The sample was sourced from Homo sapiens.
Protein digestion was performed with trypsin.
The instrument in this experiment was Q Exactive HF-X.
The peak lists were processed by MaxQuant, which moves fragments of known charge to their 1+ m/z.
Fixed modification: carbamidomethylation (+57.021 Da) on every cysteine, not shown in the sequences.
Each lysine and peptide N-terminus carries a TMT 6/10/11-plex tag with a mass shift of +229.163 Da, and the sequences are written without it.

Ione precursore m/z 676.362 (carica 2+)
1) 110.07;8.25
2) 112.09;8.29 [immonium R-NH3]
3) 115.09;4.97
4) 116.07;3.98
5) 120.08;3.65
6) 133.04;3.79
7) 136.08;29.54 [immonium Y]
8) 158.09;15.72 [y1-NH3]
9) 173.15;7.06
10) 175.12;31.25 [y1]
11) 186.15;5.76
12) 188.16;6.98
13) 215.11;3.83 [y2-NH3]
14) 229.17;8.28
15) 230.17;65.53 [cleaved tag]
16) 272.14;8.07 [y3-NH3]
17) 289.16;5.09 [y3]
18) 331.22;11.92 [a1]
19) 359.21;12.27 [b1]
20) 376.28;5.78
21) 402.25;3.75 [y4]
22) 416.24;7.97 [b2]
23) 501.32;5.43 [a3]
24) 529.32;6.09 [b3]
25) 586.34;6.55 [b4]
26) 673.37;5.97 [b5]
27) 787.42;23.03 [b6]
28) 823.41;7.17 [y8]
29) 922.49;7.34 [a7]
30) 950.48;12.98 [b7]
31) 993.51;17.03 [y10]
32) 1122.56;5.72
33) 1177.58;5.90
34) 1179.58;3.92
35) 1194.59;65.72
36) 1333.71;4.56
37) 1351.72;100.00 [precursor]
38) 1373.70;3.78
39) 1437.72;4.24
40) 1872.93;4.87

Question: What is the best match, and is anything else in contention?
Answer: EGLGSNYLGGR
Conf.: 0.99

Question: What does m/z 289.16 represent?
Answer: m/z 289.16, ion y3, the last 3 residues (GGR), charge 1+.

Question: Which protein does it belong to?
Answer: FAD-dependent oxidoreductase domain-containing protein 1 (FOXRED1, Q96CU9), residues 353 to 363.

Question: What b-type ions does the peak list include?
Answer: b1, b2, b3, b4, b5, b6 and b7.

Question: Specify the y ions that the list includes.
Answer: y1, y3, y4, y8 and y10.